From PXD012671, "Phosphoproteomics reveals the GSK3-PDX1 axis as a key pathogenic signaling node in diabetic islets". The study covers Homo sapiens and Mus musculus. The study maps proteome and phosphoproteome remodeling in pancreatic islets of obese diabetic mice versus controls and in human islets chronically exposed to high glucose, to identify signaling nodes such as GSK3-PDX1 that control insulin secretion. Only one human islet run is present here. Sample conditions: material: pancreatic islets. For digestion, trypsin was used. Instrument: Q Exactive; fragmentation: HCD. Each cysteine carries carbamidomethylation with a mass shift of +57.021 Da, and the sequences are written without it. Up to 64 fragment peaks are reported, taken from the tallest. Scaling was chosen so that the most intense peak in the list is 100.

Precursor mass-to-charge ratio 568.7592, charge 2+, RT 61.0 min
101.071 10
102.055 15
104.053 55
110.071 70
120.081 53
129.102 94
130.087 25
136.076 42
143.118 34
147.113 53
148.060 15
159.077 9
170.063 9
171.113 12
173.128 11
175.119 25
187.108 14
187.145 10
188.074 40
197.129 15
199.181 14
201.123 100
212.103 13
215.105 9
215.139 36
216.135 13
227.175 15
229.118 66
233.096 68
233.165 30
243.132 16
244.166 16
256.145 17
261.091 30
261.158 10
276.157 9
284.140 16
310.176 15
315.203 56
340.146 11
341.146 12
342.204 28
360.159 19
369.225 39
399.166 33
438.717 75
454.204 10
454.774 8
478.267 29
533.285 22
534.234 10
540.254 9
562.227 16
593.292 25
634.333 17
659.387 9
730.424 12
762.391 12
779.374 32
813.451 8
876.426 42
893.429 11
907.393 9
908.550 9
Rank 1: MEPWDYPAK
Estimated confidence: 99%
Close rivals: -
Theoretical neutral mass: 1135.5008 Da
Precursor error: +2.7 ppm
Backbone bonds with an ion: 6 of 8
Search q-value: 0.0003
Species: Homo sapiens
Peak labels:
m/z 201.123: y2-NH3
m/z 129.102: y1-H2O
m/z 438.717: y7(2+)
m/z 233.096: a2
m/z 315.203: y3
m/z 104.053: imm. M
m/z 147.113: y1
m/z 136.076: imm. Y
m/z 876.426: y7
m/z 399.166: PWD internal
m/z 779.374: y6
m/z 261.091: b2
m/z 478.267: y4
m/z 130.087: y1-NH3
m/z 593.292: y5
m/z 562.227: PWDY internal
m/z 102.055: imm. E